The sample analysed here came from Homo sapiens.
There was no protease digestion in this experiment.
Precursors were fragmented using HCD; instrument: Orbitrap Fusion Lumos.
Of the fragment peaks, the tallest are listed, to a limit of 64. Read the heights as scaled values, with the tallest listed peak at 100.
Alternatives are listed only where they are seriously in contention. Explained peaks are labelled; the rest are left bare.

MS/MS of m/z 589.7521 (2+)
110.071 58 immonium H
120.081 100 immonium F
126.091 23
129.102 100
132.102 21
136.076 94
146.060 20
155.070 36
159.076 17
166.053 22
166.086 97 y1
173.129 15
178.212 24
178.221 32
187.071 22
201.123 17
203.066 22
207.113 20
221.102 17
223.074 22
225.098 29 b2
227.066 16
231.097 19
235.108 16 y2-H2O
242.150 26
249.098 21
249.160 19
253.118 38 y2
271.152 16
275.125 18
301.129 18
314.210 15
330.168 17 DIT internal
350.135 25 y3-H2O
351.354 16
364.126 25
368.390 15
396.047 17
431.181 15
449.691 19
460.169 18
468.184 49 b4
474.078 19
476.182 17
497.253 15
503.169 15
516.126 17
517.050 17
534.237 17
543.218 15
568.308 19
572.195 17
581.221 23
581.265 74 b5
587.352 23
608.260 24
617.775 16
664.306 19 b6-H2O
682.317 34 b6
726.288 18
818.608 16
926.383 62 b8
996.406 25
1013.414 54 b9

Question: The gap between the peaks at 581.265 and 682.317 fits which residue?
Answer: Peak-to-peak difference 101.052; matches threonine (T), residue mass 101.048.

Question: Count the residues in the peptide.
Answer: Length: 10 residues.

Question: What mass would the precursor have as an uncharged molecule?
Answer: The expression (m/z − 1.00728) × 2 evaluates to 1177.490 Da.

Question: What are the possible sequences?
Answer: SHQDITEDSF, probability 99%

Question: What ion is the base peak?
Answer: The peak at m/z 120.081 comes from immonium F, that is, the immonium ion of phenylalanine.

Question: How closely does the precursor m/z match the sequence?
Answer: +0.8 ppm, based on a calculated m/z of 589.7516.